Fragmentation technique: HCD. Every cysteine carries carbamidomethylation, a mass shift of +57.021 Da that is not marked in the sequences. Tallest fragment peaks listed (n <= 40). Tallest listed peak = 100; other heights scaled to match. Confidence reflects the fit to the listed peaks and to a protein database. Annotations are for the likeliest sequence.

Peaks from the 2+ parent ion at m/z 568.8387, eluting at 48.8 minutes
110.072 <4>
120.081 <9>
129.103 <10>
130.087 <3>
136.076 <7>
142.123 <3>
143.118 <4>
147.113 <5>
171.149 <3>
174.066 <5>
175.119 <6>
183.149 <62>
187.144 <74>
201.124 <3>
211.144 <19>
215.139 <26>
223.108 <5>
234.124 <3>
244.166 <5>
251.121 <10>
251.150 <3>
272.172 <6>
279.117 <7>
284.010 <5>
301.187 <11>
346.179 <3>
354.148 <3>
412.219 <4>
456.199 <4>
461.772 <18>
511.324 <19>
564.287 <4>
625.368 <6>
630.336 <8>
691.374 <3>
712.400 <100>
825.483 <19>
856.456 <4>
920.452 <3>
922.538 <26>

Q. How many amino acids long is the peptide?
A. The peptide is 11 residues long.

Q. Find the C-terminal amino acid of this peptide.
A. Lysine, written K.

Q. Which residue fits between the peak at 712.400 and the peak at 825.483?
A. Here the gap is 113.083, a match for leucine or isoleucine (L/I) with its residue mass of 113.084.

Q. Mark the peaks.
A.
mz,ion
147.113,y1
244.166,y2
301.187,y3
511.324,y5
625.368,y6
712.400,y7
825.483,y8
922.538,y9
461.772,y9^2
215.139,b2
129.103,y1-18
130.087,y1-17
187.144,a2
183.149,int IP-28
201.124,int IS
211.144,int IP
412.219,int PISN

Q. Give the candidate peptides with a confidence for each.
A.
  TIPISNPLGPK (99%)